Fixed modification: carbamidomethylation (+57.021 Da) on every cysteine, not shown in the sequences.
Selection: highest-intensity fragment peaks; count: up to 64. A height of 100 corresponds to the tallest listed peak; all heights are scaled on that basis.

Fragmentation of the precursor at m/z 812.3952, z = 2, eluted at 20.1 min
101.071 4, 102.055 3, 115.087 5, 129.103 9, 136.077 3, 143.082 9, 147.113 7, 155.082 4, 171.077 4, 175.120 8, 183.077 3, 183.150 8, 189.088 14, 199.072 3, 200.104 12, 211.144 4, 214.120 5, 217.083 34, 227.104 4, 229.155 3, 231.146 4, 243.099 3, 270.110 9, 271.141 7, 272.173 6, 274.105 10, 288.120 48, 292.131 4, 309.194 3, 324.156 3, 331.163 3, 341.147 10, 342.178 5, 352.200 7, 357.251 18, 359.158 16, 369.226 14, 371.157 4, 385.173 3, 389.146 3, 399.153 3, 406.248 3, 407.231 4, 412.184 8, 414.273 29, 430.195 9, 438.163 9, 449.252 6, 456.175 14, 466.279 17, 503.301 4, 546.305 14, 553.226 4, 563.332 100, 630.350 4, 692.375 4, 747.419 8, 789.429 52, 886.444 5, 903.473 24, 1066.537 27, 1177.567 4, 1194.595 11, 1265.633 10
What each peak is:
ion	m/z
y1	175.120
y2	272.173
y3	369.226
y4	466.279
y5	563.332
y6	692.375
y7	789.429
y8	903.473
y9	1066.537
y10	1194.595
y11	1265.633
b2	217.083
b3	288.120
b4	359.158
b5	430.195
y3-NH3	352.200
y4-NH3	449.252
y5-NH3	546.305
y8-NH3	886.444
y10-NH3	1177.567
b2-H2O	199.072
b3-H2O	270.110
b4-H2O	341.147
b5-H2O	412.184
a2	189.088
a4	331.163
int(AA-CO)	115.087
int(AA)	143.082
int(AQ)	200.104
int(AAA)	214.120
int(PE)	227.104
int(AAQ)	271.141
int(QY)	292.131
int(PEP)	324.156
int(AAAQ)	342.178
imm Q	101.071
imm E	102.055
imm Y	136.077
Likeliest peptide: SEAAAQYNPEPPPPR
Confidence: 0.99
Modifications: none | Molecular formula: C71H106N20O24 | Error: +4.3 ppm | Intensity explained: 76% | Backbone bonds with an ion: 13 of 14 | Protein match: Calpain small subunit 1 (CAPNS1, P04632) | Neutral mass: 1622.776 Da | Residues the ladder does not order: S1-E2

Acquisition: Sample: Homo sapiens. Sample conditions: clinical group: histologically normal; time: adult; material: B cells; extract: basic reversed-phase peptide fractionation; method: basic reversed-phase fractionation, LTQ Orbitrap Velos; fraction: 03. Fragmented by HCD.